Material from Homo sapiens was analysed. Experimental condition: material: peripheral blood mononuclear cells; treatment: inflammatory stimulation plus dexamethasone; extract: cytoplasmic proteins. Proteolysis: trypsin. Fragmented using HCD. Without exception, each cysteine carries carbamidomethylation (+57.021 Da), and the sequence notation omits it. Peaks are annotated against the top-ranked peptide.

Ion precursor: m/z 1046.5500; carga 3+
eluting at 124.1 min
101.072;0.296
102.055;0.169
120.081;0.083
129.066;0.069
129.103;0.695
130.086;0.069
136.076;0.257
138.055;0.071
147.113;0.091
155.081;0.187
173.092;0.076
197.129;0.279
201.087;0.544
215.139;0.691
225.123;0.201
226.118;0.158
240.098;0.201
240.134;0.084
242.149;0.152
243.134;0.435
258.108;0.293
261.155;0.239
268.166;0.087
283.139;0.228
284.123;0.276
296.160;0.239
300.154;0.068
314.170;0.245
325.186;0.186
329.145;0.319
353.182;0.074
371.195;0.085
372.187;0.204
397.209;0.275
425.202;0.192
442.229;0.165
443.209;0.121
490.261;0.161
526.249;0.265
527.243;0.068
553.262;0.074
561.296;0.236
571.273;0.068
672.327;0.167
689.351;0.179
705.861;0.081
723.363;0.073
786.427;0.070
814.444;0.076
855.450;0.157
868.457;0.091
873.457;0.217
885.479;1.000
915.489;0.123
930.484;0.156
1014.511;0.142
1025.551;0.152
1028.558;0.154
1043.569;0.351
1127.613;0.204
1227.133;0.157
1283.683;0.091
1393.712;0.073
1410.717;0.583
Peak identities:
147.113	y(1)
261.155	y(2)
490.261	y(4)
561.296	y(5)
689.351	y(6)
885.479	y(8)
1014.511	y(9)
1127.613	y(10)
1410.717	y(13)
705.861	y(13)^2+
1227.133	y(23)^2+
1283.683	y(24)^2+
243.134	b(2)
314.170	b(3)
443.209	b(4)
571.273	b(5)
129.103	y(1)-H2O
130.086	y(1)-NH3
372.187	y(3)-NH3
672.327	y(6)-NH3
868.457	y(8)-NH3
1393.712	y(13)-NH3
225.123	b(2)-H2O
296.160	b(3)-H2O
425.202	b(4)-H2O
553.262	b(5)-H2O
723.363	b(7)-H2O
855.450	b(16)-NH3^2+
102.055	a(1)
215.139	a(2)
155.081	int PG
173.092	int AT
197.129	int PV
201.087	int AE
240.098	int EQ-H2O
242.149	int QL
258.108	int EQ
268.166	int LPG
284.123	int PGE
300.154	int GEL
325.186	int PVQ
329.145	int AEQ
397.209	int LPGE
442.229	int LAEQ
526.249	int PGELE
101.072	Imm-Q
Candidate: ELAEQLGLSTGEKEKLPGELEPVQATQNK with an M+1 precursor (confidence 90%)
Modifications: none
Elemental formula: C135H226N36O49
Bond coverage: 14 of 28
Order taken from the database: E1-L2, G7-L16, P17-E19, P22-V23, T26-Q27